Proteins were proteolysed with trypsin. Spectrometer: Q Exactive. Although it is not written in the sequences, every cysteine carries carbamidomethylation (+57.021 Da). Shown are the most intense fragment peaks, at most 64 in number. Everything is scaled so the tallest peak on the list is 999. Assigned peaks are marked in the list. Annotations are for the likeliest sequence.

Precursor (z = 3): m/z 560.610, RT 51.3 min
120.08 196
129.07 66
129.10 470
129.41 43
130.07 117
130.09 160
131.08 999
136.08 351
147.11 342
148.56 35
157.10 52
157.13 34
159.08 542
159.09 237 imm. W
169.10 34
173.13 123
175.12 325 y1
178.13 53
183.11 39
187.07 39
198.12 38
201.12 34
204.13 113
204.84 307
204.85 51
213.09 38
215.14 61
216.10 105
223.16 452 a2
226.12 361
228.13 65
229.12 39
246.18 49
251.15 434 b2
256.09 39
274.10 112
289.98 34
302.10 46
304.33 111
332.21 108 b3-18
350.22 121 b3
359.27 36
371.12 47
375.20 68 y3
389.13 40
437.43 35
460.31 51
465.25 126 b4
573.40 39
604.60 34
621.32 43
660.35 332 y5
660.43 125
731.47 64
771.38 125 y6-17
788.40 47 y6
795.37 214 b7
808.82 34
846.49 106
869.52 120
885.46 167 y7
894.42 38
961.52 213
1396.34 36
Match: HIVDSQDPQVWAER (prob. 0.99)
Modifications: none | Elemental formula: C73H110N22O24 | Cleavages seen: 8 of 13 | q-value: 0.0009